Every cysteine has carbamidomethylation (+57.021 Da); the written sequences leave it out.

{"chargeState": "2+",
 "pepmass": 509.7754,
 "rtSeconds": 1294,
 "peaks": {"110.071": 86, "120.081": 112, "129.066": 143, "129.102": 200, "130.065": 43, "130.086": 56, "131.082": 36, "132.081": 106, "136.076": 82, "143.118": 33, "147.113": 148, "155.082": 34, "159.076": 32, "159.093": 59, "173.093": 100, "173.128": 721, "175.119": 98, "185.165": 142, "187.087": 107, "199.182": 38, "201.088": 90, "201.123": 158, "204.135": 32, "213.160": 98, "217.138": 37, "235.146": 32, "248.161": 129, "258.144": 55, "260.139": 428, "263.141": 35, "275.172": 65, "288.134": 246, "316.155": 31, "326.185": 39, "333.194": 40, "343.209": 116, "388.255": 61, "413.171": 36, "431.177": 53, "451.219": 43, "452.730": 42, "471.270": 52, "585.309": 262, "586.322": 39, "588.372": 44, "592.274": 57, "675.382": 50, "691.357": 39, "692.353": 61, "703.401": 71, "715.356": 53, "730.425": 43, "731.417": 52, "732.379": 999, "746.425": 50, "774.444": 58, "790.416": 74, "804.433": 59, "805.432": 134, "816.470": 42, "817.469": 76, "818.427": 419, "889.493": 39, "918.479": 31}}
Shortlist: {"SLDDSIIQK": "99%"}
PTMs: none | Elemental formula: C43H75N11O17 | Intensity explained: 30% | Cleavages seen: 6 of 8 | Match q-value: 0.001 | Measured neutral mass: 1017.536 Da
Annotation: y1+ +K at 147.11, y2+ +Q at 275.17, y3+ +I at 388.26, y5+ +SI at 588.37, y6+ +D at 703.40, y7+ +D at 818.43, b2+ +SL at 201.12, b4+ +DD at 431.18, y1-H2O+ at 129.10, y1-NH3+ at 130.09, y2-NH3+ at 258.14, b4-H2O+ at 413.17, a2+ at 173.13

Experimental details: The sample was sourced from Scophthalmus maximus. Conditions of this sample: material: liver lipid droplets; time: 48 hours post-injection; treatment: PBS injection (control). The digestion used trypsin. Tandem mass spectra were obtained on Q Exactive HF by means of HCD fragmentation.